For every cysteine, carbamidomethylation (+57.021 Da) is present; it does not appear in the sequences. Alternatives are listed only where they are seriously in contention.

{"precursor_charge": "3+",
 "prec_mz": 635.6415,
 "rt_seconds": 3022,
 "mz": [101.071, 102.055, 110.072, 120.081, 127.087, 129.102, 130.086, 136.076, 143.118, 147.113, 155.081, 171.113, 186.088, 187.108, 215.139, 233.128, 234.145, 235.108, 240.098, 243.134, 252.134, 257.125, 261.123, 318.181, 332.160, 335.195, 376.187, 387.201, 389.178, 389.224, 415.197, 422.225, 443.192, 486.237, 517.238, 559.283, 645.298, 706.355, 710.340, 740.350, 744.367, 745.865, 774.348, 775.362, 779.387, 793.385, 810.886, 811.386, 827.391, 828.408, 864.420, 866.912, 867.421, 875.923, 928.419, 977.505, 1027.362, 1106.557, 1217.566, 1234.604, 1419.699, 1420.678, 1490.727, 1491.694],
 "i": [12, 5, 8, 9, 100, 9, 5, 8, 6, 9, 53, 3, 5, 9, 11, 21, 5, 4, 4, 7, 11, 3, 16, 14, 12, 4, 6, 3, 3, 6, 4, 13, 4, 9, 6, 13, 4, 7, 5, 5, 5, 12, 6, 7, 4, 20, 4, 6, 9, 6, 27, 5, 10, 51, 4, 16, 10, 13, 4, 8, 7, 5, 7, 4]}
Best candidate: GPPYAGQQELASFHSTSK - very high
PTMs: none
Calculated monoisotopic mass: 1903.9064 Da
Precursor error: -2.0 ppm
Matched intensity: 82%
Cleavages seen: 15 of 17
From protein: Alanine aminotransferase 1 (GPT, P24298)
Protein positions: 297-314
Organism: Homo sapiens
Measured neutral mass: 1903.903 Da
Order taken from the database: G1-P2, G6-Q7
Fragment ions: 101.071 immonium Q, 102.055 immonium E, 110.072 immonium H, 120.081 immonium F, 127.087 a(2), 129.102 y(1)-H2O, 130.086 y(1)-NH3, 136.076 immonium Y, 147.113 y(1), 155.081 b(2), 186.088 GQ internal, 215.139 EL-CO internal, 233.128 PY-CO internal, 234.145 y(2), 235.108 YA internal, 243.134 EL internal, 252.134 b(3), 257.125 QQ internal, 261.123 PY internal, 332.160 PYA internal, 335.195 y(3), 387.201 a(4), 415.197 b(4), 422.225 y(4), 486.237 b(5), 517.238 PYAGQ internal, 559.283 y(5), 645.298 PYAGQQ internal, 706.355 y(6), 710.340 y(13)++, 745.865 y(14)++, 793.385 y(7), 827.391 y(15)++, 864.420 y(8), 866.912 y(16)-H2O++, 867.421 y(16)-H2O++ iso1, 875.923 y(16)++, 928.419 b(9), 977.505 y(9), 1106.557 y(10), 1234.604 y(11), 1419.699 y(13), 1490.727 y(14)

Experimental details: The sample material stems from Homo sapiens. Experimental condition: method: Q Exactive, LC-MS/MS. Fragmentation used: HCD.